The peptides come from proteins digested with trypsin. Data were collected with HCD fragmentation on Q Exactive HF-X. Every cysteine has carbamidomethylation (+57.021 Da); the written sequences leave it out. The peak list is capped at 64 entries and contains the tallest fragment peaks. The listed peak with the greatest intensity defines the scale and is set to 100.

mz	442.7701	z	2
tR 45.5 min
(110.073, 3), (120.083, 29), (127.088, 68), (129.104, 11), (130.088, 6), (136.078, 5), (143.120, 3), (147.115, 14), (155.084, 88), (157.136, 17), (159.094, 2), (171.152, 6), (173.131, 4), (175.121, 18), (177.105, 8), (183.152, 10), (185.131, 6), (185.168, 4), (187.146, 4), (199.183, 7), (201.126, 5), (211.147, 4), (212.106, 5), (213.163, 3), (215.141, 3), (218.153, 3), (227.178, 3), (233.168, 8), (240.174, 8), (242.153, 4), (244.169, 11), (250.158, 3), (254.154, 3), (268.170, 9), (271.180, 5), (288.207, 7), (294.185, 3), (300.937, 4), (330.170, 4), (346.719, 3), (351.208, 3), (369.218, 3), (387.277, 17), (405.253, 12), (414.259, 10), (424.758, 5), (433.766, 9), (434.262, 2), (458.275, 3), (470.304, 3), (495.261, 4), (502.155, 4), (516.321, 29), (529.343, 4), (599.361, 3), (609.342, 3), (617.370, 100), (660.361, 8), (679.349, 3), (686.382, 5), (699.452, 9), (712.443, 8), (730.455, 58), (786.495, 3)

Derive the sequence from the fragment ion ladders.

The 2+ precursor at m/z 442.7701 corresponds to a neutral mass of 883.526 Da.

y series, reading in from the C-terminus, initial value water plus a proton (19.018):
y1 175.121: +156.103 = R
y2 288.207: +113.086 = L/I
y3 387.277: +99.070 = V
y4 516.321: +129.044 = E
y5 617.370: +101.049 = T
y6 730.455: +113.085 = L/I
From the last y ion up to MH+: 154.08 = a gap, perhaps G + P

The b series is read from the N-terminus and starts from a proton (1.007):
b2 155.084: +154.077 = a gap, perhaps G + P
b3 268.170: +113.086 = L/I
b4 369.218: +101.048 = T

Putting the steps together: <gap 154.077>LTEVLR. This is not a full sequence. I and L are not distinguished.

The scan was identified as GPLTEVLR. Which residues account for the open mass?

154.077: GP, 154.074 by calculation
Peptide mass: 883.513 Da (calculated).

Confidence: 99%
Ions assigned: 175.12 [y1], 288.21 [y2], 387.28 [y3], 516.32 [y4], 617.37 [y5], 730.46 [y6], 414.26 [y7++], 155.08 [b2], 268.17 [b3], 369.22 [b4], 271.18 [y2-NH3], 599.36 [y5-H2O], 712.44 [y6-H2O], 405.25 [y7-H2O++], 250.16 [b3-H2O], 351.21 [b4-H2O], 127.09 [a2], 240.17 [a3], 433.77 [prec-H2O++], 183.15 [internal PL-CO], 185.17 [internal VL-CO], 187.15 [internal LT-CO], 211.15 [internal PL], 213.16 [internal VL], 215.14 [internal LT], 330.17 [internal TEV]